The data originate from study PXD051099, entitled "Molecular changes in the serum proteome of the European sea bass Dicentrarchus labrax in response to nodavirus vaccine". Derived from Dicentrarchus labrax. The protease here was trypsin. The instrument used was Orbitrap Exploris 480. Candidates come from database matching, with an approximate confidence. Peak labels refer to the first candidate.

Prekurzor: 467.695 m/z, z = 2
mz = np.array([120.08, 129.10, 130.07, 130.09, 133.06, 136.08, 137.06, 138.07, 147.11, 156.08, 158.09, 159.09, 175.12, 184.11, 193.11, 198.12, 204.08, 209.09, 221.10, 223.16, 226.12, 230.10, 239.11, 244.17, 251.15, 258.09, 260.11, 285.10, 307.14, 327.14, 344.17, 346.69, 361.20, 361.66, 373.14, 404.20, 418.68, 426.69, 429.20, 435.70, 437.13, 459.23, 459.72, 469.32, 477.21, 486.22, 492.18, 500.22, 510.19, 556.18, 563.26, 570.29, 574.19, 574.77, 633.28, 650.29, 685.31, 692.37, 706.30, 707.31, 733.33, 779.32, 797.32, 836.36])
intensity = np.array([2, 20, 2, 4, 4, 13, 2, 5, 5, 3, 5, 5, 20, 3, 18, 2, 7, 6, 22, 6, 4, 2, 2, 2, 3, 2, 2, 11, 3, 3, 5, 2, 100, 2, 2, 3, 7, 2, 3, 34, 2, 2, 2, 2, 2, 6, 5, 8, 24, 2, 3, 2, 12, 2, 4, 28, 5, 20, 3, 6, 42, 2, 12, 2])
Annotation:
| m/z | ion |
|---|---|
| 175.12 | y1 |
| 361.20 | y2 |
| 563.26 | y4 |
| 650.29 | y5 |
| 797.32 | y6 |
| 285.10 | b2 |
| 574.19 | b5 |
| 158.09 | y1-NH3 |
| 344.17 | y2-NH3 |
| 733.33 | y6-CH4SO |
| 779.32 | y6-H2O |
| 221.10 | b2-CH4SO |
| 510.19 | b5-CH4SO |
| 556.18 | b5-H2O |
| 435.70 | precursor-CH4SO++ |
| 437.13 | internal M[+15.9949]SSD |
| 159.09 | imm W |
Putative peptide: HM[+15.9949]SSDWR, 99%
PTMs: oxidation on M2
Elemental formula: C38H55N13O13S
Theoretical neutral mass: 933.3763 Da
Matched intensity: 61%
Bond coverage: 5 of 6
Source protein: Uncharacterized protein (LOC127362983, A0A8C4DQW5)
Protein positions: 105-111
Organism: Dicentrarchus labrax
Stretches of unproven order: S4-D5